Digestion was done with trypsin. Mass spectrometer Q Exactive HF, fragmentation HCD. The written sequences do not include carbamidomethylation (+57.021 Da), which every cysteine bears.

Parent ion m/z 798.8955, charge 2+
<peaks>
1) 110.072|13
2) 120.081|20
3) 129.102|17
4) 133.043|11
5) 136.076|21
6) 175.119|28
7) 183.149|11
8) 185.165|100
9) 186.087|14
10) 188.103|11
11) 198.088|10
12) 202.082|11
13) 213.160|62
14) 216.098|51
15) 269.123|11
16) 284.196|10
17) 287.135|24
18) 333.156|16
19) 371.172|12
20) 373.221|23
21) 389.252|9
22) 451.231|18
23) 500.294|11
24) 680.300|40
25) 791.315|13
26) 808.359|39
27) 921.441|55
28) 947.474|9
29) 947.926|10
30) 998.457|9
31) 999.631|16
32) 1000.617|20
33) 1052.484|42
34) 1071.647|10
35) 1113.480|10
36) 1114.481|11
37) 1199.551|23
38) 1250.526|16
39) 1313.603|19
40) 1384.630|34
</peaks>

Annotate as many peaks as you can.
y1 = 175.119, y3 = 451.231, y6 = 680.300, y7 = 808.359, y8 = 921.441, y9 = 1052.484, y10 = 1199.551, y11 = 1313.603, y12 = 1384.630, b2 = 213.160, b3 = 284.196, y2-NH3 = 287.135, a2 = 185.165, int. AN = 186.087, int. ANF = 333.156, immonium F = 120.081

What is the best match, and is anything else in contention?
VIANFMIQGGDFER (99%)